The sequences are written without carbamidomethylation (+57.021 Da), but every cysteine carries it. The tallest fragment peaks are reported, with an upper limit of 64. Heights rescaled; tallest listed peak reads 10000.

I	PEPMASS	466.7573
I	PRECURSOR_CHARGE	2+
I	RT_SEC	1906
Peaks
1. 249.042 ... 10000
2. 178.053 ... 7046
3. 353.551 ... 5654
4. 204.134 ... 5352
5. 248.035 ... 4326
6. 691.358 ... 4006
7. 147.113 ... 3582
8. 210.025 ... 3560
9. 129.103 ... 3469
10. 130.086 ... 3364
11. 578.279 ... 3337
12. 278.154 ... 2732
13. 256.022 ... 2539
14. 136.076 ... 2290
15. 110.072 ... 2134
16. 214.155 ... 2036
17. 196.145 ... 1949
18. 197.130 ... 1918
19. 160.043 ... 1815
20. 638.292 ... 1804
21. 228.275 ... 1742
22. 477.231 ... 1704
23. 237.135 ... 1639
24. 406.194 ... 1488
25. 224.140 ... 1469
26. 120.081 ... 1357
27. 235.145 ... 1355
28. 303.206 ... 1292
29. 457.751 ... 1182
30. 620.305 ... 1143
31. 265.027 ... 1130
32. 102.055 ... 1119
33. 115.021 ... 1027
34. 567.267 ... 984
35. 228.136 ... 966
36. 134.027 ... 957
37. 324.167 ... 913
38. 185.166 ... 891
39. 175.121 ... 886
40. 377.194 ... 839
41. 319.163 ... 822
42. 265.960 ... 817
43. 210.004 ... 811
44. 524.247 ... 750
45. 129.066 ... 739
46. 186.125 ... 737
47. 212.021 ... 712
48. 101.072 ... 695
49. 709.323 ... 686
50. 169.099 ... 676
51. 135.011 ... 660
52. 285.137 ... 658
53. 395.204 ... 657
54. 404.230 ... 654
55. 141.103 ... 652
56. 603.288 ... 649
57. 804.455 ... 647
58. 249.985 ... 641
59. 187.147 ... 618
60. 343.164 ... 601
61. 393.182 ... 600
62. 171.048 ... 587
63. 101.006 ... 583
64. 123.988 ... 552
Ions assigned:
147.113,y(1)
319.163,y(3)
406.194,y(4)
477.231,y(5)
578.279,y(6)
691.358,y(7)
804.455,y(8)
129.103,y(1)-H2O
130.086,y(1)-NH3
224.140,b(2)-H2O
101.072,a(1)
214.155,a(2)
457.751,precursor-H2O^2
Match: QLLTASGDK 0.98
PTMs: none; Formula: C39H69N11O15; Calculated mass: 931.4975 Da; Mass error: +2.8 ppm; Bonds covered: 7 of 8; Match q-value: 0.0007; Precursor neutral mass: 931.500 Da

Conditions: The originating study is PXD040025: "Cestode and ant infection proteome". Species of origin: Temnothorax nylanderi. The digestion used trypsin. These are HCD spectra acquired on Q Exactive HF.